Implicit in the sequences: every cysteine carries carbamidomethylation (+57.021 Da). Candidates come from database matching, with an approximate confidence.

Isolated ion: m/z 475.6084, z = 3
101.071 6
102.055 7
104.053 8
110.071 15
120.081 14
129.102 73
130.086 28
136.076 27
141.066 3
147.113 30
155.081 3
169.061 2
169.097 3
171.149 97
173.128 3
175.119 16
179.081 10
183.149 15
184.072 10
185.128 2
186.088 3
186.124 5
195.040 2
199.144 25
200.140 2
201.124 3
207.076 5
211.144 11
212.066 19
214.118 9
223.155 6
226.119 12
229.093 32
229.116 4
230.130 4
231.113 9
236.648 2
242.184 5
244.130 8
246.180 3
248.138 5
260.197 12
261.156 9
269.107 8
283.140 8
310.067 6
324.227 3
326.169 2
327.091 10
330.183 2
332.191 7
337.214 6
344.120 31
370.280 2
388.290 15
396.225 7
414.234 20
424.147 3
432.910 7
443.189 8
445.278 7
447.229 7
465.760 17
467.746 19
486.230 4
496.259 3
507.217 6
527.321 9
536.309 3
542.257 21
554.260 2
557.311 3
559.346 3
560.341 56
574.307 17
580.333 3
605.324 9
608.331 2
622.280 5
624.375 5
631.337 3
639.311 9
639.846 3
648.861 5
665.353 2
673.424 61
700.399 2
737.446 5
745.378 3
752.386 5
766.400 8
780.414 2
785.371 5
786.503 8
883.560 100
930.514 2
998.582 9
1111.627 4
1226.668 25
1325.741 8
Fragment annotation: 129.102 (y1-H2O), 130.086 (y1-NH3), 147.113 (y1), 171.149 (a2), 183.149 (int(PI-CO)), 186.124 (int(VN-CO)), 199.144 (b2), 211.144 (int(PI)), 214.118 (int(VN)), 229.093 (int(NN)), 242.184 (y2-H2O), 244.130 (int(DK)), 260.197 (y2), 324.227 (int(PII)), 326.169 (int(DPI)), 337.214 (y6^2), 344.120 (int(NND)), 370.280 (y3-H2O), 388.290 (y3), 414.234 (int(IGDK)), 443.189 (int(VNND)), 542.257 (b5), 560.341 (y5), 574.307 (b11-H2O^2), 605.324 (y11-NH3^2), 622.280 (b6-NH3), 624.375 (int(PIIGDK)), 631.337 (b12-NH3^2), 639.311 (b6), 639.846 (b12^2), 673.424 (y6), 752.386 (b7), 786.503 (y7), 883.560 (y8), 998.582 (y9), 1226.668 (y11), 1325.741 (y12)
Top candidate: VVNNDPIIGDKLK (99%)
Mods: none | Chemical formula: C63H109N17O20 | Calculated monoisotopic mass: 1423.8035 Da | Error: -0.1 ppm | Bonds covered: 10 of 12 | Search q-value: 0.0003 | Observed mass: 1423.803 Da

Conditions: Source species: Nematostella vectensis. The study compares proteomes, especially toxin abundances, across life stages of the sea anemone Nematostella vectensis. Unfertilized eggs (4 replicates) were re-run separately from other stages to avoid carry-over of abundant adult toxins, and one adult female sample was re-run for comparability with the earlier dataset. The enzyme used for digestion was trypsin. Instrument for these spectra: Q Exactive. Fragment m/z values are singly charged equivalents where a charge could be assigned, and as recorded otherwise.